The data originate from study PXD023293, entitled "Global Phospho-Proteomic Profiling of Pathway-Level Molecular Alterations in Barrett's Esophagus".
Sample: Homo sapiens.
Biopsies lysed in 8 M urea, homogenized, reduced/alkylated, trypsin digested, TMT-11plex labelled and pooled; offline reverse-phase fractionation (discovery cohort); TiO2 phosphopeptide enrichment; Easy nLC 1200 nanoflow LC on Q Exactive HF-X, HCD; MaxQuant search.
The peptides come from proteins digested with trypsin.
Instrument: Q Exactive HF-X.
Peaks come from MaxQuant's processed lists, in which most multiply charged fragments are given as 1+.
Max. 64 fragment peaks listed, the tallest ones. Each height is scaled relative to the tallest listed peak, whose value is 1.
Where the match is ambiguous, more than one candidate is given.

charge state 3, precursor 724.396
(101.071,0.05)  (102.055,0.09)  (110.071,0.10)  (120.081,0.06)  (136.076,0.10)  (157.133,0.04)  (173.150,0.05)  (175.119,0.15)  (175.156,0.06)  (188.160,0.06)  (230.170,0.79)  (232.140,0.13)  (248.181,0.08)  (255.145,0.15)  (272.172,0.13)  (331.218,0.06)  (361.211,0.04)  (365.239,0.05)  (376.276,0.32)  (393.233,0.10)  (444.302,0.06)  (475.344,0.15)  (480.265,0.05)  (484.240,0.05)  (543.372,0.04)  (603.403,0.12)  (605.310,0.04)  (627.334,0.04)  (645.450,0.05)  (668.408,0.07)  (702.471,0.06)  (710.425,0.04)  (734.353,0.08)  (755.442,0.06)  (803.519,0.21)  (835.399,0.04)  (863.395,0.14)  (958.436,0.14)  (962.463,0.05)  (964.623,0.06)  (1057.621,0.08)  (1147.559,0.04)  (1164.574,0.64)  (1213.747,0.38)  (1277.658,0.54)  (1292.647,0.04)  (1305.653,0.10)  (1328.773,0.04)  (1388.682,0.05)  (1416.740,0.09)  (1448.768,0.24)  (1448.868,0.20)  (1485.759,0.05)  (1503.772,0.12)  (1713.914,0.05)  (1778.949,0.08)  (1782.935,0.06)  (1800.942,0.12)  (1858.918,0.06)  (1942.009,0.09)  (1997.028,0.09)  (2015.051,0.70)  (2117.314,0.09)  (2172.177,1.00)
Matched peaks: immonium E at 102.055, immonium F at 120.081, immonium Y at 136.076, y1 at 175.119, intact tag at 230.170, y2-NH3 at 255.145, y2 at 272.172, a1 at 365.239, b1 at 393.233, b2 at 480.265, b3 at 627.334, y6 at 668.408, y7 at 755.442, b6 at 958.436, y9 at 1213.747, y10 at 1328.773, b8 at 1416.740, b9-H2O at 1485.759, b9 at 1503.772, b11 at 1713.914, y14 at 1778.949, b12-H2O at 1782.935, b12 at 1800.942
Leading candidate: (tmt)-YSFSEDTK(tmt)SPLSVPR (prob. 0.99)
Modified residues: a TMT 6/10/11-plex tag on the N-terminus and a TMT 6/10/11-plex tag on K8
Calculated mass: 2170.1676 Da
Explained intensity: 33%
Protein's organism: Homo sapiens
Stretches of unproven order: S4-E5, T7-K8, P10-L11